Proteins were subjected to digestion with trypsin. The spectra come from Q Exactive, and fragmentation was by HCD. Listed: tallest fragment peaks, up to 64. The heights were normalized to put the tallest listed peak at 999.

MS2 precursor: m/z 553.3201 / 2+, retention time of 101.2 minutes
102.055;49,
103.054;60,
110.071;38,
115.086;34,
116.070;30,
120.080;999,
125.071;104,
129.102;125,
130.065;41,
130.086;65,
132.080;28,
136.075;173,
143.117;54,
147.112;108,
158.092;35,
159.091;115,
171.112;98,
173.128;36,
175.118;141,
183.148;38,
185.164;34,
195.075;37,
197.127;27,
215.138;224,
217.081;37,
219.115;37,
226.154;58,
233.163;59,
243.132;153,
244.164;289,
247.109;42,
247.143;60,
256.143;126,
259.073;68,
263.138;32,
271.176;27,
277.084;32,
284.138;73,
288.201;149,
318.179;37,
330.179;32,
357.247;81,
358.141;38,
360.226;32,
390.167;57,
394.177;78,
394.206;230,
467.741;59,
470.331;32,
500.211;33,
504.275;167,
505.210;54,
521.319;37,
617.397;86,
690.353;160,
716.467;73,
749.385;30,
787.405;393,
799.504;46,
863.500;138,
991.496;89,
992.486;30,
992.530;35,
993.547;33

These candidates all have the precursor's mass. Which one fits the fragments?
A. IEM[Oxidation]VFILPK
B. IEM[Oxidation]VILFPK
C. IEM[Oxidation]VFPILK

Answer: A, IEM[Oxidation]VFILPK. Tally of matched b and y ions: 10 for A, 8 for B and 8 for C.

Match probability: 99%
Annotation: imm(E) (102.055), imm(F) (120.080), y1-H2O (129.102), y1-NH3 (130.086), y1 (147.112), a2 (215.138), y2-H2O (226.154), b2 (243.132), y2 (244.164), y3 (357.247), int VFI (360.226), b3 (390.167), int M[Oxidation]VF (394.177), y4 (470.331), prec-CH4SO 2+ (521.319), y5 (617.397), y6 (716.467), b6 (749.385), y7-CH4SO (799.504), y7 (863.500)